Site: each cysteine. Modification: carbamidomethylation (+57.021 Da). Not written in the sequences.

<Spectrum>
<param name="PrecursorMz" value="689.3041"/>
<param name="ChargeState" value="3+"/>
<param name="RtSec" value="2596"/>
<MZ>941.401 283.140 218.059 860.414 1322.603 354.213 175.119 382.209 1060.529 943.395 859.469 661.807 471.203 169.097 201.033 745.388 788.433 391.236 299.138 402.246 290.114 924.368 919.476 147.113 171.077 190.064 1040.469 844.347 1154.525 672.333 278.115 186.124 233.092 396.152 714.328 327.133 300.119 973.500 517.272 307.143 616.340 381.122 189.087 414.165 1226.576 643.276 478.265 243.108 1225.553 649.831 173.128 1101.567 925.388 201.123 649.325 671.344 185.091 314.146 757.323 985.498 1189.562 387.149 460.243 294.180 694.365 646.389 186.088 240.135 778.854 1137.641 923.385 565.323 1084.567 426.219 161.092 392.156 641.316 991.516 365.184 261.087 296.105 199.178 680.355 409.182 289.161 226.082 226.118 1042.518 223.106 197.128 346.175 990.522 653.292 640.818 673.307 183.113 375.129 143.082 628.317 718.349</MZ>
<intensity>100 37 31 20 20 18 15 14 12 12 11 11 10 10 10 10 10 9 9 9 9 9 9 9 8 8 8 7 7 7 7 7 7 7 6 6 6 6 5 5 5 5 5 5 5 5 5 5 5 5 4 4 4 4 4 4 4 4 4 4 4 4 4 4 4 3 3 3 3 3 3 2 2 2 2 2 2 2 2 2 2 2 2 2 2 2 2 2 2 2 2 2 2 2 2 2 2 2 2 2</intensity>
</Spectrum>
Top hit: GCYYSLPANVPSNGCHNR (confidence 99%)
PTMs: only the fixed ones
Molecular formula: C86H128N28O28S2
Cleavages seen: 14 of 17
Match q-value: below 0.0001
Species: Dreissena polymorpha
Fragment annotation: 175.119 = y1, 190.064 = a2, 218.059 = b2, 283.140 = int(PAN), 289.161 = y2, 299.138 = int(PSN), 381.122 = b3, 382.209 = int(PANV), 414.165 = y7-NH3 2+, 426.219 = y3, 471.203 = y8 2+, 643.276 = y5, 653.292 = y12-NH3 2+, 661.807 = y12 2+, 718.349 = y13 2+, 757.323 = y6, 844.347 = y7, 923.385 = y8-H2O, 924.368 = y8-NH3, 941.401 = y8, 1040.469 = y9, 1154.525 = y10, 1225.553 = y11, 1322.603 = y12
Probably mixed in: YNNQAVPNSPFK, 2+, precursor 689.84. Ions: 147.113 = y1, 278.115 = b2, 294.180 = y2, 391.236 = y3, 392.156 = b3, 478.265 = y4, 788.433 = y7, 859.469 = y8, 1101.567 = y10

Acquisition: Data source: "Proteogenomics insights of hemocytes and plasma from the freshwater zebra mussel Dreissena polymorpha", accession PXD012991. The sample was prepared from Dreissena polymorpha. Protease used: trypsin. Acquisition was done on Q Exactive.